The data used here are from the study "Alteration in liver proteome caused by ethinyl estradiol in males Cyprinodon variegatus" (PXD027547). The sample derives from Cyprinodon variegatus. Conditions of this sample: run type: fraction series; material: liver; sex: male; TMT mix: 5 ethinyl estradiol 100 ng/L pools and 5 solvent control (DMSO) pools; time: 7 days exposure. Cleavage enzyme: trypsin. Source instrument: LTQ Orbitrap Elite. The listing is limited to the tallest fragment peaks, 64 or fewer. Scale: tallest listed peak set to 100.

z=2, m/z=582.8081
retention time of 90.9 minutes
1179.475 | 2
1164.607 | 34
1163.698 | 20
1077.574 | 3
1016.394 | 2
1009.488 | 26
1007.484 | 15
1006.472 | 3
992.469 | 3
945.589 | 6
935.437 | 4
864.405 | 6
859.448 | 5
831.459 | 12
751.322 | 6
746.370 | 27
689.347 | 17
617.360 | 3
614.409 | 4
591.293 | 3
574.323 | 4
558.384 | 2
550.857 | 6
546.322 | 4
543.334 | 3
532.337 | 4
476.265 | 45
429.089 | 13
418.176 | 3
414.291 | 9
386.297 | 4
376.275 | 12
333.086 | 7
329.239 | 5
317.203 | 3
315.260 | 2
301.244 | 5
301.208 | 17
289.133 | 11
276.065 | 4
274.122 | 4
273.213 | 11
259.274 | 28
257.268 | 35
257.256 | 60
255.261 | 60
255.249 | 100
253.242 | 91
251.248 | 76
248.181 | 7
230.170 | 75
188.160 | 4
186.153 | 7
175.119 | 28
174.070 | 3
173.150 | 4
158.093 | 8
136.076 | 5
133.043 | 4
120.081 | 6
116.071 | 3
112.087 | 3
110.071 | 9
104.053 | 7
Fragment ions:
  230.170 intact tag
  476.265 y4
  1164.607 precursor
  175.119 y1
  746.370 b5
  301.208 b1
  689.347 b4
  831.459 a6
  273.213 a1
  289.133 y2-NH3
  414.291 b2
  158.093 y1-NH3
  104.053 imm(M)
  333.086 int. C[Carbamidomethyl]DG
  751.322 y6
  864.405 y7
  859.448 b6
  574.323 b3
  386.297 a2
  133.043 imm(C(cam))
  546.322 a3
  591.293 y5
  112.087 imm(R-NH3)
Top candidate: [TMT6plex]-ALC[Carbamidomethyl]DGLMR
Probability: 0.99
PTMs: a TMT 6/10/11-plex tag on the N-terminus and carbamidomethylation on C3 | Molecular formula: C45[13C]4H86N13[15N]O14S2 | Calculated mass: 1163.5994 Da | Mass error: +1.9 ppm | Matched intensity: 35% | Bond coverage: 7 of 7 | Source protein: Enoyl-CoA hydratase, mitochondrial (A0A3Q2FGB0) | Peptide ends: one end was not made by the enzyme